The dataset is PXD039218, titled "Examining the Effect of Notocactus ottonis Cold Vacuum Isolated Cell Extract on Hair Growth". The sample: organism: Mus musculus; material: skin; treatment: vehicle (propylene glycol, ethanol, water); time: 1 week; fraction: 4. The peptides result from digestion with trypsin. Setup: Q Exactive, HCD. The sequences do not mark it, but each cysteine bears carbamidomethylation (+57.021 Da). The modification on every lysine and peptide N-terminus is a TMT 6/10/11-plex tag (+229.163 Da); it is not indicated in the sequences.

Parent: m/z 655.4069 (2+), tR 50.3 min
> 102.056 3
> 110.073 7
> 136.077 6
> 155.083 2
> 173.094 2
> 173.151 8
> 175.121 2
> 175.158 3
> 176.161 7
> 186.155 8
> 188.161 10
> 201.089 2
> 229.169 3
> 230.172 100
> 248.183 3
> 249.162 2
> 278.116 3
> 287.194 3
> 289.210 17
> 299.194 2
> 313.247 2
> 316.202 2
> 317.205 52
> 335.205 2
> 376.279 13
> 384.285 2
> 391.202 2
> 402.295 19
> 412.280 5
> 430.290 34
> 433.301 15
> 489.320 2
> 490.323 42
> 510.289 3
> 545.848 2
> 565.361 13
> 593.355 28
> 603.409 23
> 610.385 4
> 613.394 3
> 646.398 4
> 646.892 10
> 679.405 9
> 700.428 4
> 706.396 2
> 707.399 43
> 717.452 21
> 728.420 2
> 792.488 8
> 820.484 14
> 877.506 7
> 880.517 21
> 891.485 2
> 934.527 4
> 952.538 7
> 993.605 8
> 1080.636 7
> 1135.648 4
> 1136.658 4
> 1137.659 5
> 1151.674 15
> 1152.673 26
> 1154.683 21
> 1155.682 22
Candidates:
- SLYNLGGK (prob. 99%)
PTMs: only the fixed ones
Precursor mass error: +14.1 ppm
Explained intensity: 72%
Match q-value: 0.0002
Source protein: Keratin, type II cytoskeletal 79 (Krt79, Q8VED5)
Fragment annotation: 136.08 is imm(Y); 230.17 is tag ion; 278.12 is int. YN; 289.21 is a1+; 317.21 is b1+; 376.28 is y1+; 391.20 is int. LYN; 402.30 is a2+; 412.28 is b2-H2O+; 430.29 is b2+; 433.30 is y2+; 490.32 is y3+; 565.36 is a3+; 593.36 is b3+; 603.41 is y4+; 646.40 is precursor-H2O++; 646.89 is precursor-NH3++; 679.41 is a4+; 700.43 is y5-NH3+; 707.40 is b4+; 717.45 is y5+; 792.49 is a5+; 820.48 is b5+; 877.51 is b6+; 880.52 is y6+; 934.53 is b7+; 993.61 is y7+